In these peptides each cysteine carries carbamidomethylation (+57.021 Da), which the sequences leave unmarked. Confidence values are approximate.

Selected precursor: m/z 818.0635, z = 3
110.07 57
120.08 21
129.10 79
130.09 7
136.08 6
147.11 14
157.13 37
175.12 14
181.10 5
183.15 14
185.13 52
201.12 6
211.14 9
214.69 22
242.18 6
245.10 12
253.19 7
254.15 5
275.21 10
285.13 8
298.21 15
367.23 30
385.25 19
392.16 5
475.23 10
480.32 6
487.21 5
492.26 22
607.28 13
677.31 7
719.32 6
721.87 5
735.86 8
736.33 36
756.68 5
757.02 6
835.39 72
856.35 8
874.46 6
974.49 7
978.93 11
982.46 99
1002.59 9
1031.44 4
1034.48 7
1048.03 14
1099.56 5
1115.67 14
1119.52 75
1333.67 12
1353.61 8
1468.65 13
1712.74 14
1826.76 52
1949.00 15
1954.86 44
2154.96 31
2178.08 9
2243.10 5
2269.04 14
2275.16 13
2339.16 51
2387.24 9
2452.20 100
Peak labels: 982.46 (y7+) | 1119.52 (y8+) | 835.39 (y6+) | 110.07 (imm. H) | 185.13 (b2+) | 1826.76 (y15+) | 1954.86 (y16+) | 157.13 (a2+) | 736.33 (y5+) | 2154.96 (y18+) | 367.23 (b4-H2O+) | 492.26 (y3+) | 120.08 (imm. F) | 385.25 (b4+) | 298.21 (b3+) | 175.12 (y1+) | 1468.65 (y11+) | 607.28 (y4+) | 1333.67 (b13+) | 475.23 (y3-NH3+) | 1353.61 (y10+) | 735.86 (b14++) | 285.13 (int FH) | 677.31 (y10++) | 1034.48 (y17++) | 480.32 (b5-H2O+) | 201.12 (int LS) | 242.18 (int LK) | 1099.56 (b11+)
Sequence: ALLSLKDGADDSFHFVEDW(diox)VR
Confidence: 90%
Alternatives: none
Modified residues: dioxidation on W19
Elemental formula: C110H162N28O36
Theoretical neutral mass: 2451.1707 Da
Precursor mass error: -0.8 ppm
Intensity explained: 60%
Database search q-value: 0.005
Protein: Carbonic anhydrase (LOC100834303, A0A0Q3GCH7)
Protein positions: 185-205
Organism: Brachypodium distachyon
Observed mass: 2451.169 Da
Order not shown by the fragments: A1-L2, D7-D10, S12-F13, W19-V20

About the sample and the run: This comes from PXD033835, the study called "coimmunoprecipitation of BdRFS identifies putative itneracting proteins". Organism of origin: Brachypodium distachyon. The sample: material: leaf; health: healthy; extract: co-immunoprecipitation eluate, in-gel trypsin digest. Proteolysis: trypsin. Note that the instrument was Q Exactive HF. Processing: isotope clusters collapsed and converted to charge 1; other peaks left as measured.